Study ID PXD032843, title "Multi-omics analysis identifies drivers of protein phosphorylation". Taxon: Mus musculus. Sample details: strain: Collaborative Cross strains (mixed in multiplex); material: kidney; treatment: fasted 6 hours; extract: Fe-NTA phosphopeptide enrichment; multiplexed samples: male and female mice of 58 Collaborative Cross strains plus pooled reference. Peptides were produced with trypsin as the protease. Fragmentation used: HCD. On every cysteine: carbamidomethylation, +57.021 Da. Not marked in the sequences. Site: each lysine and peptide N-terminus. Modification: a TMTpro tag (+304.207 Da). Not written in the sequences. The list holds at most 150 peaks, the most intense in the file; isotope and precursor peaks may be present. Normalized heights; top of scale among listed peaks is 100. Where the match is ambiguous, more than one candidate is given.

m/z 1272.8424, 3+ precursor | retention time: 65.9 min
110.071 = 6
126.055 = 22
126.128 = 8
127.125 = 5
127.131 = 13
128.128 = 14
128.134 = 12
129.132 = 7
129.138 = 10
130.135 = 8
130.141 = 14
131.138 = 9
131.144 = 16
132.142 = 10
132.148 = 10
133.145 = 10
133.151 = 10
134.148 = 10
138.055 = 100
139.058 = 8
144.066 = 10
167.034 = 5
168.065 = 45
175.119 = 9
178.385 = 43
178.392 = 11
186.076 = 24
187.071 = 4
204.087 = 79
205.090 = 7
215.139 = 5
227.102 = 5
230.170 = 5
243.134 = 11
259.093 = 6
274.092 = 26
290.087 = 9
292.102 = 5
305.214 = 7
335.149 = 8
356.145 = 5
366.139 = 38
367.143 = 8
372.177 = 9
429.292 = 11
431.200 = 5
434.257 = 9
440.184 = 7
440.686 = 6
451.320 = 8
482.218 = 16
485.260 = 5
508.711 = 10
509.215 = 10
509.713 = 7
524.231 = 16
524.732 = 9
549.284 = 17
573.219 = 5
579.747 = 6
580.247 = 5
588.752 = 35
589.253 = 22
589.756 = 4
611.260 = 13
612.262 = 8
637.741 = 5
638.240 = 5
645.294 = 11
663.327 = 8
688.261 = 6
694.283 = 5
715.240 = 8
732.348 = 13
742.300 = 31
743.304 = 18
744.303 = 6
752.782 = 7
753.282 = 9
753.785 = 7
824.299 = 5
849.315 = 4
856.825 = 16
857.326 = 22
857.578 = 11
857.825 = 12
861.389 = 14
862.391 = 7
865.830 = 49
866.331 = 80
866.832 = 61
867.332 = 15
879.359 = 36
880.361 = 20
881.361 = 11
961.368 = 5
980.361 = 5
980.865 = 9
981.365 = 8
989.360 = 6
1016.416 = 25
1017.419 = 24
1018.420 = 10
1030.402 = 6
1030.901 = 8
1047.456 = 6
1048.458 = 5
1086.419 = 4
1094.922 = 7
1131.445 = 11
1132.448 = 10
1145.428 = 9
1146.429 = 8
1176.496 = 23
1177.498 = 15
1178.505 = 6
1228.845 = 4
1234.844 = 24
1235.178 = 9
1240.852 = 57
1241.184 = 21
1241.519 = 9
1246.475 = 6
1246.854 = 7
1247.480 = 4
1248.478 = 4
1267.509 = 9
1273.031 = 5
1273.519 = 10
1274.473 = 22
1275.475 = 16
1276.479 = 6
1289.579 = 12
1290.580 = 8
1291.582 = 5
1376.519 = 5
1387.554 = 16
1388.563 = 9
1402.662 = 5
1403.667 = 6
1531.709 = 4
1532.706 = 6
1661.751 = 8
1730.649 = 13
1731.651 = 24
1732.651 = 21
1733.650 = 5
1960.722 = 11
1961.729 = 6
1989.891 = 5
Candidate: EDNS(ph)EGEEILEEVGGDPEEEDDHHMEFCR (prob. 99%)
Theoretical neutral mass: 3815.5049 Da
Precursor error: +0.1 ppm
Explained intensity: 54%
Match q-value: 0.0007
Species: Mus musculus
Fragment matches: y1 at 175.119; y2 at 335.149; y3 at 482.218; y4 at 611.260; y5 at 742.300; y6 at 879.359; y6(2+) at 440.184; y7(2+) at 508.711; y8 at 1131.445; y9 at 1246.475; y10(2+) at 688.261; y11(2+) at 752.782; y13 at 1730.649; y13(2+) at 865.830; y16(2+) at 980.361; b1 at 434.257; b2 at 549.284; b3 at 663.327; b7 at 1145.428; b8 at 1274.473; b9 at 1387.554; y13-H2O(2+) at 856.825; b4-H3PO4 at 732.348; b5-H3PO4 at 861.389; b7-H3PO4 at 1047.456; b8-H3PO4 at 1176.496; b9-H3PO4 at 1289.579; b10-H3PO4 at 1402.662; b11-H3PO4 at 1531.709; int(PEE) at 356.145; int(EEI) at 372.177; int(EEIL) at 485.260; int(PEEEDD) at 715.240; imm H at 110.071; cleaved tag at 305.214; tag reporter at 126.128; tag reporter at 127.125; tag reporter at 127.131; tag reporter at 128.128; tag reporter at 128.134; tag reporter at 129.132; tag reporter at 129.138; tag reporter at 130.135; tag reporter at 130.141; tag reporter at 131.138; tag reporter at 131.144; tag reporter at 132.142; tag reporter at 132.148; tag reporter at 133.145; tag reporter at 133.151; tag reporter at 134.148; y6(2+)+i at 440.686; y7(2+)+i at 509.215; y7(2+)+2i at 509.713; y4+i at 612.262; y5+i at 743.304; y5+2i at 744.303; y11(2+)+i at 753.282; y11(2+)+2i at 753.785; y13-H2O(2+)+i at 857.326; y13-H2O(2+)+2i at 857.825; b5-H3PO4+i at 862.391; y13(2+)+i at 866.331; y13(2+)+2i at 866.832; y13(2+)+3i at 867.332; y6+i at 880.361; y6+2i at 881.361; y16(2+)+i at 980.865; y16(2+)+2i at 981.365; b7-H3PO4+i at 1048.458; y8+i at 1132.448; b7+i at 1146.429; b8-H3PO4+i at 1177.498; b8-H3PO4+2i at 1178.505; y9+i at 1247.480; y9+2i at 1248.478; b8+i at 1275.475; b8+2i at 1276.479; b9-H3PO4+i at 1290.580; b9-H3PO4+2i at 1291.582; b9+i at 1388.563; b10-H3PO4+i at 1403.667; b11-H3PO4+i at 1532.706; y13+i at 1731.651; y13+2i at 1732.651; y13+3i at 1733.650